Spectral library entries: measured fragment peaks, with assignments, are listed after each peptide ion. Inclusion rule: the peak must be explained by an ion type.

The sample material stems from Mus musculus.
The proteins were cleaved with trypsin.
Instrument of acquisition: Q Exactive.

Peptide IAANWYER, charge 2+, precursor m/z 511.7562
136.08 13 "immonium Y"
157.13 30 "a2"
159.09 10 "immonium W"
175.12 24 "y1"
185.13 34 "b2"
186.09 4 "int. AN"
256.17 2 "b3"
287.14 2 "y2-NH3"
304.16 9 "y2"
352.20 2 "b4-H2O"
372.17 6 "int. ANW"
446.70 4 "y7-NH3++"
450.20 8 "y3-NH3"
467.23 25 "y3"
636.28 6 "y4-NH3"
653.30 29 "y4"
750.32 10 "y5-NH3"
767.35 43 "y5"
821.36 8 "y6-NH3"
838.38 100 "y6"
892.40 5 "y7-NH3"
909.42 91 "y7"
Chance of being right: 0.99